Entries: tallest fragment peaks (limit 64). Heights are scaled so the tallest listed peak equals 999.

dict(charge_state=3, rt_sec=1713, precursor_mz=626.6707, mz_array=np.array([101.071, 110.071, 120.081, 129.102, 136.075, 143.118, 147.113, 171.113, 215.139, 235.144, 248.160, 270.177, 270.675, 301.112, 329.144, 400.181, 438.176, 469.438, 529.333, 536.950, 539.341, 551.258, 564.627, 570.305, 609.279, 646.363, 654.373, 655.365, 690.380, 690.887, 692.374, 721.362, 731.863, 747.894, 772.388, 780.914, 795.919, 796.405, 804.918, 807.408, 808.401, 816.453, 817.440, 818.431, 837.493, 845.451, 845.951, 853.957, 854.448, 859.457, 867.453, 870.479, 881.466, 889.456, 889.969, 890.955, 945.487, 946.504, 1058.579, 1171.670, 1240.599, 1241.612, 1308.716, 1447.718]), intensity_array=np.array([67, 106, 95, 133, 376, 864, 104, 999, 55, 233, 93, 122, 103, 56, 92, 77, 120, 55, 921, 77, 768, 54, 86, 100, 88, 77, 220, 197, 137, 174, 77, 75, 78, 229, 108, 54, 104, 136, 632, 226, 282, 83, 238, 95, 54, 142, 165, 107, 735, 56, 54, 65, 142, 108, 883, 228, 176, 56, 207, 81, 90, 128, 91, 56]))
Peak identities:
  101.071 Imm-Q
  110.071 Imm-H
  129.102 y1-H2O
  136.075 Imm-Y
  143.118 a2
  147.113 y1
  171.113 b2
  270.177 b3
  301.112 int NDA
  329.144 int VND
  400.181 int AVND
  438.176 int NDAH
  536.950 y13(3+)
  539.341 y4
  654.373 y5
  690.380 y11(2+)
  690.887 y11(2+) 13C
  747.894 y12(2+)
  796.405 y13-NH3(2+)
  804.918 y13(2+)
  808.401 b14-NH3(2+)
  845.451 y14-H2O(2+)
  845.951 y14-H2O(2+) 13C
  854.448 y14(2+)
  889.969 y15(2+)
  945.487 y7
  1058.579 y8
  1308.716 y10
First choice: VAVNDAHLLQYN[+0.9840]HRVK - 95%
Modified residues: deamidation on N12 | Calculated mass: 1876.9908 Da | Intensity explained: 64% | Species: Homo sapiens

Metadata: Sample organism: Homo sapiens. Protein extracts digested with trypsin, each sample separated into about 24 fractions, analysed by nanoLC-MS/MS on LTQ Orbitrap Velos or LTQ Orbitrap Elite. Proteolysis: trypsin. Precursors were fragmented using HCD.